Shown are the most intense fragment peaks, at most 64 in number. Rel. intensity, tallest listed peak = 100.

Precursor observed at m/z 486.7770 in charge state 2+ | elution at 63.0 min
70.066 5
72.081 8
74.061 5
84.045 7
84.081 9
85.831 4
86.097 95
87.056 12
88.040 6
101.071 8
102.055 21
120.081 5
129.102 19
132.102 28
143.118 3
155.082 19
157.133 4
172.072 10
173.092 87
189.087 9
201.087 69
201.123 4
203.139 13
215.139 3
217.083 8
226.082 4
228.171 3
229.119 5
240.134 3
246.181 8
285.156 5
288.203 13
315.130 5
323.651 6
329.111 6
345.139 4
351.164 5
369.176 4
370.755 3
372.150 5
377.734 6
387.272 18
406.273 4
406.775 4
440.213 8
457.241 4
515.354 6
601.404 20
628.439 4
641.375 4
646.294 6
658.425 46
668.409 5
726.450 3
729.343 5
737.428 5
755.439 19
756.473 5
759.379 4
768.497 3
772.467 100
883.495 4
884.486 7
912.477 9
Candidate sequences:
1. AENGLTVRL, probability 0.99
Mods: none
Mass error: -0.6 ppm
Bonds covered: 6 of 8
Protein: General transcription factor 3C polypeptide 1 (GTF3C1, Q12789)
Precursor neutral mass: 971.539 Da
Order taken from the database: A1-E2, L5-T6
Peak assignments:
70.066 5 unknown
72.081 8 imm V
74.061 5 imm T
84.045 7 imm E-18
84.081 9 unknown
85.831 4 unknown
86.097 95 imm L/I
87.056 12 imm N
88.040 6 unknown
101.071 8 unknown
102.055 21 imm E
120.081 5 unknown
129.102 19 unknown
132.102 28 y1
143.118 3 unknown
155.082 19 unknown
157.133 4 unknown
172.072 10 int NG
173.092 87 a2
189.087 9 unknown
201.087 69 b2
201.123 4 int TV
203.139 13 unknown
215.139 3 int LT
217.083 8 unknown
226.082 4 unknown
228.171 3 unknown
229.119 5 unknown
240.134 3 unknown
246.181 8 unknown
285.156 5 int NGL
288.203 13 y2
315.130 5 b3
323.651 6 unknown
329.111 6 unknown
345.139 4 unknown
351.164 5 unknown
369.176 4 unknown
370.755 3 unknown
372.150 5 b4
377.734 6 y7-18(2+)
387.272 18 y3
406.273 4 unknown
406.775 4 unknown
440.213 8 unknown
457.241 4 unknown
515.354 6 unknown
601.404 20 y5
628.439 4 unknown
641.375 4 unknown
646.294 6 unknown
658.425 46 y6
668.409 5 unknown
726.450 3 unknown
729.343 5 unknown
737.428 5 unknown
755.439 19 y7-17
756.473 5 unknown
759.379 4 unknown
768.497 3 unknown
772.467 100 y7
883.495 4 y8-18
884.486 7 y8-17
912.477 9 unknown

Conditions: The sample was obtained from Homo sapiens. Sample conditions: strain: HMy2.C1R transfected with HLA-B*40:02; material: B lymphoblastoid cells; extract: HLA class I-bound peptides (W6/32 immunoaffinity, acid elution). The spectra come from peptides that were not subjected to protease digestion. Peptides were fragmented with HCD and the spectra were recorded on Q Exactive.